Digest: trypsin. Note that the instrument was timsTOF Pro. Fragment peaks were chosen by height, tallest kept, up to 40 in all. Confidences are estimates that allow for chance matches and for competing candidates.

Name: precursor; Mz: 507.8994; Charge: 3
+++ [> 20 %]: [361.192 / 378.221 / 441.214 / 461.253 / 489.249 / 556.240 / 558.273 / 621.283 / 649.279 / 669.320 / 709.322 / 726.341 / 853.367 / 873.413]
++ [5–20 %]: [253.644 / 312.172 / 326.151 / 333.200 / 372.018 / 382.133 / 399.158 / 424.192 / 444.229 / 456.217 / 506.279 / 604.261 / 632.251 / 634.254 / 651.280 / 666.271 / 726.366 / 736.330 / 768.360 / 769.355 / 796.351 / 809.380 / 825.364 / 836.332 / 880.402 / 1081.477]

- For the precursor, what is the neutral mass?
  By the relation M = (m/z − 1.00728) × 3, M is 1520.676 Da.

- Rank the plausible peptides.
  RGFQC(cam)FGLDEHR - near certain, 99%

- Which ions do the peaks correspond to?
  y2 at 312.172; y3 at 441.214; y4 at 556.240; y5 at 669.320; y6 at 726.341; y7 at 873.413; b3 at 361.192; b4 at 489.249; b5 at 649.279; b6 at 796.351; b7 at 853.367; b9 at 1081.477; y3-NH3 at 424.192; y6-NH3 at 709.322; b5-NH3 at 632.251; b7-NH3 at 836.332; a3 at 333.200; a4 at 461.253; a5 at 621.283; internal DEH at 382.133

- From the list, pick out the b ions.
  b3, b4, b5, b6, b7 and b9.

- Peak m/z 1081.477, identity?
  Identity of m/z 1081.477: b9 - the first 9 residues (RGFQCFGLD), charge 1+.

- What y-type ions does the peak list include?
  y2, y3, y4, y5, y6 and y7.